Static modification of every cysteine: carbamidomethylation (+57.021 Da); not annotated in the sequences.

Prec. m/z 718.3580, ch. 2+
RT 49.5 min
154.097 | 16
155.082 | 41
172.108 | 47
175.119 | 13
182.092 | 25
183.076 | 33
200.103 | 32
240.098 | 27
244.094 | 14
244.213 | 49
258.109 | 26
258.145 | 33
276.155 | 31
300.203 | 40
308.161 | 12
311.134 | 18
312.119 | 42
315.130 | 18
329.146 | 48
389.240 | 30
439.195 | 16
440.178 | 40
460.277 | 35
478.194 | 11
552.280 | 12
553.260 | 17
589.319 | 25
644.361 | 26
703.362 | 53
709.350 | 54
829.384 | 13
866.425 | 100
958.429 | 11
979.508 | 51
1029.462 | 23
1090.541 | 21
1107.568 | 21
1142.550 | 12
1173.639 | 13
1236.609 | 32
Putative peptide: QAEQLYNEALEK
Chance of being right: 99%
Molecular formula: C62H98N16O23
Share of listed intensity explained: 82%
Protein match: Importin beta family protein 3 (EHI_098340, C4LXB7)
Order not shown by the fragments: Q1-A2, E11-K12
Fragment assignments: 172.11 [a2] | 182.09 [b2-H2O] | 183.08 [b2-NH3] | 200.10 [b2] | 240.10 [EQ-H2O internal] | 244.09 [NE internal] | 258.11 [EQ internal] | 258.15 [y2-H2O] | 276.16 [y2] | 311.13 [b3-H2O] | 312.12 [b3-NH3] | 315.13 [NEA internal] | 329.15 [b3] | 389.24 [y3] | 439.20 [b4-H2O] | 440.18 [b4-NH3] | 460.28 [y4] | 478.19 [YNEA internal] | 552.28 [b5-H2O] | 553.26 [b5-NH3] | 589.32 [y5] | 703.36 [y6] | 709.35 [precursor-H2O²⁺] | 829.38 [b7-H2O] | 866.43 [y7] | 958.43 [b8-H2O] | 979.51 [y8] | 1029.46 [b9-H2O] | 1090.54 [y9-NH3] | 1107.57 [y9] | 1142.55 [b10-H2O] | 1236.61 [y10]

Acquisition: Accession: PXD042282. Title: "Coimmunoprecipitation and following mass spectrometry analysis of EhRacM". The origin of the sample is Entamoeba histolytica HM-1:IMSS. Recorded for this sample: strain: HM-1:IMSS; material: trophozoites; genotype: HA-EhRacM overexpression; treatment: DSP crosslinking; medium: BIS medium; extract: anti-HA co-immunoprecipitation eluate. For digestion, trypsin was used. MS used: Orbitrap Fusion Lumos.